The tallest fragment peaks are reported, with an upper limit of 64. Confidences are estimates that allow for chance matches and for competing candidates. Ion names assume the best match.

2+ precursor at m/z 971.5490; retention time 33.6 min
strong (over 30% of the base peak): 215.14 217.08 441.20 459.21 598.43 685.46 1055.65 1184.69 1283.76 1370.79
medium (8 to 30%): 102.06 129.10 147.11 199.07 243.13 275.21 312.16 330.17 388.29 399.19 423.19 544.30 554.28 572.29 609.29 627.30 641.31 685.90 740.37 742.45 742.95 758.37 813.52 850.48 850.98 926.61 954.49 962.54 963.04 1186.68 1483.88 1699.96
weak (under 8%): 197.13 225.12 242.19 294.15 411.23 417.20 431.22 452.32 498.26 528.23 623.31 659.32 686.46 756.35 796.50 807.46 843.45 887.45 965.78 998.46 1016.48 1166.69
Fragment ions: 147.11 -> y1 +K | 275.21 -> y2 +K | 388.29 -> y3 +L | 598.43 -> y5 +PI | 685.46 -> y6 +S | 813.52 -> y7 +Q | 926.61 -> y8 +I | 1055.65 -> y9 +E | 1184.69 -> y10 +E | 1283.76 -> y11 +V | 1370.79 -> y12 +S | 685.90 -> y12 2+ | 1483.88 -> y13 +I | 742.45 -> y13 2+ | 1699.96 -> y15 +SE | 850.48 -> y15 2+ | 243.13 -> b2 +EI | 330.17 -> b3 +S | 459.21 -> b4 +E | 572.29 -> b5 +I | 659.32 -> b6 +S | 1016.48 -> b9 +VEE | 129.10 -> y1-H2O | 796.50 -> y7-NH3 | 1166.69 -> y10-H2O | 225.12 -> b2-H2O | 312.16 -> b3-H2O | 441.20 -> b4-H2O | 554.28 -> b5-H2O | 641.31 -> b6-H2O | 998.46 -> b9-H2O | 102.06 -> a1 | 215.14 -> a2 | 431.22 -> a4 | 544.30 -> a5 | 962.54 -> precursor-H2O 2+ | 963.04 -> precursor-NH3 2+ | 199.07 -> SE-H2O internal | 217.08 -> SE internal | 242.19 -> LK internal | 417.20 -> SEIS internal | 452.32 -> PILK internal | 742.95 -> y13 2+ isotope | 850.98 -> y15 2+ isotope
Peptide matches: {"EISEISVEEIQSPILKK": "99%"}
Calculated monoisotopic mass: 1941.0670 Da
Mass error: +8.5 ppm
Termini: one end was not made by the enzyme

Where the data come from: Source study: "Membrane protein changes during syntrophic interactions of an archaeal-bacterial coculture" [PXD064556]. The study covers Nitratidesulfovibrio vulgaris str. Hildenborough and Methanococcus maripaludis S2. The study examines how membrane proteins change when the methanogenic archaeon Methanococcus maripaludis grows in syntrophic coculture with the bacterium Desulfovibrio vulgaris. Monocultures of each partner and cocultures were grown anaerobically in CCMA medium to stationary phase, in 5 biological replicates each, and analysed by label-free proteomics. Sample conditions: treatment: monoculture; material: whole cells; medium: CCMA medium, anaerobic, 37 °C; time: stationary phase. Peptides were generated by digestion with trypsin. Acquisition: HCD on Orbitrap Exploris 480.